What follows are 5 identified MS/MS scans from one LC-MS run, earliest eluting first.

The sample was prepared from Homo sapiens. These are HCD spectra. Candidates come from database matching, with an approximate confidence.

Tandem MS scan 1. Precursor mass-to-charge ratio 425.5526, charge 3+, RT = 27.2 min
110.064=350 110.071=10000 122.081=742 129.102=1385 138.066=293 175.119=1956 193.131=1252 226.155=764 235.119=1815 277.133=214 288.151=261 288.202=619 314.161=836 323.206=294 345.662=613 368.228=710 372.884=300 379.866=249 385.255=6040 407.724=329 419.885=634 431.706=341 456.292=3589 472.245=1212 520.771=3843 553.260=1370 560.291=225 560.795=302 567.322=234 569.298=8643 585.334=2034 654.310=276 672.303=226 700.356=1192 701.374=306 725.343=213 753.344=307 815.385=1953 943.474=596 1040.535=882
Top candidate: HPPKDDEAPLR
How sure: 99%
Modifications: none; Calculated monoisotopic mass: 1273.6415 Da; Species: Homo sapiens
Ions assigned:
ion	m/z
imm. H	110.071
y1	175.119
y3²⁺	193.131
internal PK	226.155
b2	235.119
b5²⁺	288.151
y2	288.202
b3-H2O	314.161
internal PPK	323.206
b6²⁺	345.662
y3-NH3	368.228
y10³⁺	379.866
y3	385.255
y4	456.292
y8²⁺	472.245
y9²⁺	520.771
internal PPKDD	553.260
y10-H2O²⁺	560.291
y10-H2O²⁺ M+1	560.795
y5-H2O	567.322
y10²⁺	569.298
y5	585.334
b6-H2O	672.303
y6	700.356
y7	815.385
y8	943.474
y9	1040.535

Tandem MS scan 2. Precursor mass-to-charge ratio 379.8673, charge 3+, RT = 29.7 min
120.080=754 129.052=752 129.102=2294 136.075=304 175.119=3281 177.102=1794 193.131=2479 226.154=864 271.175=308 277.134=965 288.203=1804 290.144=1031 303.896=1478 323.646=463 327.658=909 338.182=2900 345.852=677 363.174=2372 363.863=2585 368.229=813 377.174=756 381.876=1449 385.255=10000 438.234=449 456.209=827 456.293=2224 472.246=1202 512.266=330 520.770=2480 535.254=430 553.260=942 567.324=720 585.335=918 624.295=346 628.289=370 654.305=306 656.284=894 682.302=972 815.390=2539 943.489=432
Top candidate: PPKDDEAPLR
How sure: 99%
Modifications: none; Calculated monoisotopic mass: 1136.5826 Da; Species: Homo sapiens
Ions assigned:
ion	m/z
y1	175.119
b2-H2O	177.102
y3²⁺	193.131
internal PK	226.154
y2-NH3	271.175
b5²⁺	277.134
y2	288.203
y3-NH3	368.229
b7²⁺	377.174
y3	385.255
b4	438.234
internal PKDD	456.209
y4	456.293
y8²⁺	472.246
y9²⁺	520.770
b5-H2O	535.254
b5	553.260
y5-H2O	567.324
y5	585.335
a6	654.305
internal PKDDEA	656.284
b6	682.302
y7	815.390
y8	943.489

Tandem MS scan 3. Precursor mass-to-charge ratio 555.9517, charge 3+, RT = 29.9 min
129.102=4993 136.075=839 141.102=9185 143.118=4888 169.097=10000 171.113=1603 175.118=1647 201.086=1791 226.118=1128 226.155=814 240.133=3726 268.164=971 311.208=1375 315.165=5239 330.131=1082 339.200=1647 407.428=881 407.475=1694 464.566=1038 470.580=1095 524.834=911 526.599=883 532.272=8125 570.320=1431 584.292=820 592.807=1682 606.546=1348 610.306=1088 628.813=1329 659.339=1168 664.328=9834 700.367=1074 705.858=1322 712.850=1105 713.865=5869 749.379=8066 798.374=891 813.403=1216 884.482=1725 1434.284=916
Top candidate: APAVAEENPKESKPQA
How sure: 90%
Modifications: none; Calculated monoisotopic mass: 1664.8370 Da; Species: Homo sapiens
Ions assigned:
ion	m/z
a2	141.102
internal AV-CO	143.118
b2	169.097
internal AV	171.113
y2-NH3	201.086
internal PQ	226.118
internal PK	226.155
b3	240.133
internal PAV	268.164
a4	311.208
y3	315.165
internal AEE	330.131
b4	339.200
y15³⁺	532.272
internal PKESK	570.320
y11²⁺	628.813
y6	659.339
y12²⁺	664.328
y13²⁺	713.865
y14²⁺	749.379
y8	884.482

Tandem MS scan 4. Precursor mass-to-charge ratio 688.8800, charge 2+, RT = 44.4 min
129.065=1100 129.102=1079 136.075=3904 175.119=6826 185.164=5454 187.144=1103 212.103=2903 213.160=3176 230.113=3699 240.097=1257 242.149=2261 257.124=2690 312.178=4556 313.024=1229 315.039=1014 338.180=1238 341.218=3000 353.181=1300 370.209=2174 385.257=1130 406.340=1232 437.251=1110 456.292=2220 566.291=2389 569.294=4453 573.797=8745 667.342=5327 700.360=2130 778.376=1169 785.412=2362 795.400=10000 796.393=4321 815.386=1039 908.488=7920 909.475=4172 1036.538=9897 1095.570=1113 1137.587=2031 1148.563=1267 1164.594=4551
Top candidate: VLQQLQTEVYR
How sure: 99%
Modifications: none; Calculated monoisotopic mass: 1375.7460 Da; Species: Homo sapiens
Ions assigned:
ion	m/z
imm. Y	136.075
y1	175.119
a2	185.164
internal QT-H2O	212.103
b2	213.160
internal QT	230.113
internal LQ	242.149
internal QQ	257.124
y2	338.180
b3	341.218
internal LQQ	370.209
y3	437.251
y4	566.291
y9-H2O²⁺	573.797
y5	667.342
y6-NH3	778.376
y6	795.400
y7	908.488
y8	1036.538
y9	1164.594

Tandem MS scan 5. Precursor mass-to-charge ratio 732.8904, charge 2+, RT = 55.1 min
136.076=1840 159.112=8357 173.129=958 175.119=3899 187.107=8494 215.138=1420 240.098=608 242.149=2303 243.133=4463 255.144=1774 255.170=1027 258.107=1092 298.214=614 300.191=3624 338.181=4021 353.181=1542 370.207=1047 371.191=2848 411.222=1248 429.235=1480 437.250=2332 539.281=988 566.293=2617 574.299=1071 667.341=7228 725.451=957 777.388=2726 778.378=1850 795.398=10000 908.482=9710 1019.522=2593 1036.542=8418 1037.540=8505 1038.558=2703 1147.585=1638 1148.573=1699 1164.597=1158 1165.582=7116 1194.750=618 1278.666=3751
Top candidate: SVLQ(+0.98)QLQTEVYR
How sure: 99%
Modifications: deamidation on Q4; Calculated monoisotopic mass: 1463.7620 Da; Species: Homo sapiens
Ions assigned:
ion	m/z
imm. Y	136.076
a2	159.112
y1	175.119
b2	187.107
internal LQ(+0.98)-CO	215.138
internal QL	242.149
internal LQ(+0.98)	243.133
internal Q(+0.98)Q	258.107
b3	300.191
y2	338.181
internal QLQ	370.207
internal LQ(+0.98)Q	371.191
b4-H2O	411.222
b4	429.235
y3	437.250
b5-H2O	539.281
y4	566.293
y5	667.341
y6-H2O	777.388
y6-NH3	778.378
y6	795.398
y7	908.482
y8-NH3	1019.522
y8	1036.542
y8 M+1	1037.540
y9	1165.582
y10	1278.666